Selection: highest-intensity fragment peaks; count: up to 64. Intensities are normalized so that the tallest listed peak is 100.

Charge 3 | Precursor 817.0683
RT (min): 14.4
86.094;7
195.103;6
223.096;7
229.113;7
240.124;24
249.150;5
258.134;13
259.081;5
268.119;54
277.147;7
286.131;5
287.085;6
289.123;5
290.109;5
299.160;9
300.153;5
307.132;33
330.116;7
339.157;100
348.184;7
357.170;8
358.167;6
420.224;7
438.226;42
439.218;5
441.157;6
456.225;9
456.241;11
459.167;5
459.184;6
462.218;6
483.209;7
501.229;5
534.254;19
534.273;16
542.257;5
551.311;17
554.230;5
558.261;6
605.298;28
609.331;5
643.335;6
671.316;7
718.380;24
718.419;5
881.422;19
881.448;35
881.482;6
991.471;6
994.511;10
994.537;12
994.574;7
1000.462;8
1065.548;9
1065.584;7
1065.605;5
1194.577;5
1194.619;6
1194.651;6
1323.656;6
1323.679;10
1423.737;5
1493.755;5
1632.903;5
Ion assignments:
y(3) +IC(cam)K	420.224
y(4) +N	534.273
y(5) +A	605.298
y(6) +L	718.380
y(7) +Y	881.448
y(8) +I	994.537
y(9) +A	1065.584
y(10) +E	1194.619
y(11) +E	1323.656
y(13) +AV	1493.755
b(3) +E(cam)VA	357.170
b(4) +V	456.241
b(3)-H2O	339.157
b(4)-H2O	438.226
b(5)-H2O	551.311
int AVE	300.153
imm(L/I)	86.094
Candidates, best first:
1. E(cam)VAVLGGGDTAVEEAIYLANIC(cam)K | tentative
2. (cam)-EVAVLGGGDTAVEEAIYLANIC(cam)K | speculative
Neutral mass: 2448.183 Da

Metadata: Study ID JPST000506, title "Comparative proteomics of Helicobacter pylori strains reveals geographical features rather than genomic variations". Sample conditions: organism: Helicobacter pylori. Proteins were digested with trypsin.